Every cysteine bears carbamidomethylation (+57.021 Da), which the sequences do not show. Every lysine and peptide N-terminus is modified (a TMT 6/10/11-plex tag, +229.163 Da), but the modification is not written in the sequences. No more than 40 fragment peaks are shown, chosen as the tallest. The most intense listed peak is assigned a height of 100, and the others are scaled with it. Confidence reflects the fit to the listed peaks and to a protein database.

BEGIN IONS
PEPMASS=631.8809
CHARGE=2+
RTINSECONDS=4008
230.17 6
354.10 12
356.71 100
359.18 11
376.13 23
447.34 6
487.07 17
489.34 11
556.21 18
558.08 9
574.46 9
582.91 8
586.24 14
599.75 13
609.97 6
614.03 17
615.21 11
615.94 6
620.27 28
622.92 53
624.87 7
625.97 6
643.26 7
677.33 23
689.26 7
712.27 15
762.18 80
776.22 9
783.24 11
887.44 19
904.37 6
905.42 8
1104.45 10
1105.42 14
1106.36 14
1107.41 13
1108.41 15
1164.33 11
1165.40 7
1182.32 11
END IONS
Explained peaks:
* 376.13 = y(1) +K
* 489.34 = y(2) +I
* 620.27 = y(3) +M
* 677.33 = y(4) +G
* 904.37 = y(6) +QV
* 359.18 = b(1) +E
* 487.07 = b(2) +Q
* 586.24 = b(3) +V
* 643.26 = b(4) +G
* 887.44 = b(6) +MI
* 622.92 = parent-H2O++
Candidate: EQVGMIK
Confidence in the match: 99%
Mods: only the fixed ones; Error: +0.2 ppm; Explained intensity: 32%; Bond coverage: 6 of 6; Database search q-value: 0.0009; Measured neutral mass: 1261.747 Da

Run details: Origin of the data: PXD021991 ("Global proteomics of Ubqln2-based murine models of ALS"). Species in the dataset: Homo sapiens and Mus musculus. Sample conditions: material: hippocampus; tmt channels: Ubqln2 knockout and wild type littermates mixed; method: TMT10-plex SPS-MS3, Orbitrap Fusion; fraction: 6. The peptides come from proteins digested with trypsin. The data were collected using CID fragmentation. Fragments were measured at unit resolution, so match them within 0.5 m/z.